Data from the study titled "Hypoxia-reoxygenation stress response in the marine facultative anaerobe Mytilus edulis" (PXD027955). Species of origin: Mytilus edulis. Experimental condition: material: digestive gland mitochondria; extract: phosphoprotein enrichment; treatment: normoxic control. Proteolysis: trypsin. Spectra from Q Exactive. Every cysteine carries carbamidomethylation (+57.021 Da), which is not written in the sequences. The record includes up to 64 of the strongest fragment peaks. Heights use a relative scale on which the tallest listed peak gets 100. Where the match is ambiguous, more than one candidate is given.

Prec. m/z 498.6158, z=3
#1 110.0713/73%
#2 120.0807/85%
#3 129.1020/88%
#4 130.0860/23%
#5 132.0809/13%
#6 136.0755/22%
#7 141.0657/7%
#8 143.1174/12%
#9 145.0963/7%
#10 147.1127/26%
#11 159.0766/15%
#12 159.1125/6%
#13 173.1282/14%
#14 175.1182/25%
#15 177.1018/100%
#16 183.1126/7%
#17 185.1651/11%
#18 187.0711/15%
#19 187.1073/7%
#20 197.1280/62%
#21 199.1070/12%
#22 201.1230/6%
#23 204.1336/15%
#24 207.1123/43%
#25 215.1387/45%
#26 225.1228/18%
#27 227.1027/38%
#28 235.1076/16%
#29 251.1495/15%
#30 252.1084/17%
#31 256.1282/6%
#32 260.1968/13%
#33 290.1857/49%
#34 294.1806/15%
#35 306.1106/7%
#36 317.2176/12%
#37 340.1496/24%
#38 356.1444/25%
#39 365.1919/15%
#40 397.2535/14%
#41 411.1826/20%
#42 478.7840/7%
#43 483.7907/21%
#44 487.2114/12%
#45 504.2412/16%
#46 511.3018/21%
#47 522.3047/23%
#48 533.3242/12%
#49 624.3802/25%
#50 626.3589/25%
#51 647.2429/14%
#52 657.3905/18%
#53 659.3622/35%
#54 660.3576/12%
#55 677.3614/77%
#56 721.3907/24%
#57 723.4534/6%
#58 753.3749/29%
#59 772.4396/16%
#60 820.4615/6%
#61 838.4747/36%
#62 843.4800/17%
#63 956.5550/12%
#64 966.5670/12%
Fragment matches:
110.0713 → Imm-H
129.1020 → y1-18
130.0860 → y1-17
147.1127 → y1
215.1387 → a2
225.1228 → b2-18
260.1968 → y2
340.1496 → b3-18
365.1919 → internal-LNH
397.2535 → y3
411.1826 → b4-18
483.7907 → y8^2+
511.3018 → y4
533.3242 → y9^2+
624.3802 → y5
626.3589 → y11^2+
723.4534 → y6
753.3749 → b7-18
820.4615 → y7-18
838.4747 → y7
966.5670 → y8
Proposed peptide: ELDAVKDVLNHLK, confident, 99%
Mods: none
Molecular formula: C66H112N18O21
Calculated mass: 1492.8249 Da
Mass error: +0.4 ppm
Intensity explained: 36%
Backbone bonds with an ion: 10 of 12
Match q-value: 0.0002
Taxon: Mytilus edulis
Neutral mass: 1492.826 Da
Residues whose order the peaks leave open: E1-L2, D3-A4